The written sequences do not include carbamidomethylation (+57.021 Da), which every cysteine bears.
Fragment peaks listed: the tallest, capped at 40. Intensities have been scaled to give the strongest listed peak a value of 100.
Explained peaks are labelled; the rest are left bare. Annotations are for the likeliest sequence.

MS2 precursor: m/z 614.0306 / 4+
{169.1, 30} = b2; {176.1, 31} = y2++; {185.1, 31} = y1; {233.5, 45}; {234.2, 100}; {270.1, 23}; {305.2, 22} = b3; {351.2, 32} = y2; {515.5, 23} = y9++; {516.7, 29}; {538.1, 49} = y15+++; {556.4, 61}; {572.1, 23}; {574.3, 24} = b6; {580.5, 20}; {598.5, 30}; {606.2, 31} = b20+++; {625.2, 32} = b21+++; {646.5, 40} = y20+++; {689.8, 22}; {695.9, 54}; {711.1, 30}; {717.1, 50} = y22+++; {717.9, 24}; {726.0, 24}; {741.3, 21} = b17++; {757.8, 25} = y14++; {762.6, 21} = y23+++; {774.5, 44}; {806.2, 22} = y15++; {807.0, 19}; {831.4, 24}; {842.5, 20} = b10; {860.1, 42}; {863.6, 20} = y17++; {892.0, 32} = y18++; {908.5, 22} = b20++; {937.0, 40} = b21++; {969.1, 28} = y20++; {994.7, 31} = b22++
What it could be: {"APK(+8.01)PDGPGGGPGGSHM(+15.99)GGNYGDDR(+10.01)R(+10.01)": "99%"}
Mods: a heavy SILAC label on K3, oxidation on M16, a heavy SILAC label on R24 and a heavy SILAC label on R25
Molecular formula: C80[13C]18H149N25[15N]10O36S
Calculated monoisotopic mass: 2452.0933 Da
Precursor mass error: +0.0 ppm
Share of listed intensity explained: 53%
Backbone bonds with an ion: 15 of 24
Source protein: RNA-binding protein FUS (FUS, P35637)
Residues: 449-473

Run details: Species: Homo sapiens. Recorded on Orbitrap Fusion. Expect fragment mass errors of up to 0.5 m/z.